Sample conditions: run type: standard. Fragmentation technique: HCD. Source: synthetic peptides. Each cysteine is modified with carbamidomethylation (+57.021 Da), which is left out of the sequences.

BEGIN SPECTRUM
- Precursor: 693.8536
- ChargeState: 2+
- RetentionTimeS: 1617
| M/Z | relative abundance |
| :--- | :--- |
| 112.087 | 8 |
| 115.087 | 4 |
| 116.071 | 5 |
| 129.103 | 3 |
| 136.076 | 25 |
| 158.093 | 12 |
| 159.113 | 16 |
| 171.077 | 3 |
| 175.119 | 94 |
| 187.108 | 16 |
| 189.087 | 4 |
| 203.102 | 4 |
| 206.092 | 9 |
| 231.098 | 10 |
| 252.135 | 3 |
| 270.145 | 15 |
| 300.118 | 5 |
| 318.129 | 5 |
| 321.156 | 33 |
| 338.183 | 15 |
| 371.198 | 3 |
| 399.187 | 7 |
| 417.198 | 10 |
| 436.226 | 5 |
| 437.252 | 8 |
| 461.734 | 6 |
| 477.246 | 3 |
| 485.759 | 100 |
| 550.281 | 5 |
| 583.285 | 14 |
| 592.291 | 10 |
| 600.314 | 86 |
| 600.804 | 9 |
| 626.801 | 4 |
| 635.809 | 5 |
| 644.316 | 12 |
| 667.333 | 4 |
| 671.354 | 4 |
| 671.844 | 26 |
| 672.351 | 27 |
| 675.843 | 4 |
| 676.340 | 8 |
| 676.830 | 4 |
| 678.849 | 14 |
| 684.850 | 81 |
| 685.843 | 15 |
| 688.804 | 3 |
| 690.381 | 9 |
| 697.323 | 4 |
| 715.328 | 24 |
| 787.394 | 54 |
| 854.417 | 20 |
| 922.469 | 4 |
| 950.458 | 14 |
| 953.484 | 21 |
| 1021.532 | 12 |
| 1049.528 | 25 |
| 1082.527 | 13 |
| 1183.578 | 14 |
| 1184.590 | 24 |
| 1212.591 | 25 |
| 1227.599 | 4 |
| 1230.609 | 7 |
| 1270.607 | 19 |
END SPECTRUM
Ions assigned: 175.12: y1, 338.18: y2, 437.25: y3, 600.31: y4, 436.23: y6^2, 485.76: y7^2, 550.28: y8^2, 600.80: y9^2, 644.32: y10^2, 187.11: b2, 417.20: b4, 787.39: b7, 950.46: b8, 1049.53: b9, 1212.59: b10, 158.09: y1-NH3, 321.16: y2-NH3, 583.29: y4-NH3, 854.42: y6-NH3, 953.48: y7-NH3, 477.25: y7-NH3^2, 1082.53: y8-NH3, 1183.58: y9-NH3, 592.29: y9-NH3^2, 1270.61: y10-NH3, 635.81: y10-NH3^2, 270.15: b3-H2O, 399.19: b4-H2O, 159.11: a2, 922.47: a8, 1021.53: a9, 1184.59: a10, 684.85: parent-H2O^2, 171.08: int. ST-H2O, 189.09: int. ST, 203.10: int. TE-CO, 231.10: int. TE, 300.12: int. STE-H2O, 318.13: int. STE, 112.09: immonium R-NH3, 136.08: immonium Y
Peptide matches:
1) VSTEVRDYVYR	firm
Molecular formula: C61H95N17O20
Theoretical neutral mass: 1385.6939 Da
Share of listed intensity explained: 82%
Bond coverage: 9 of 10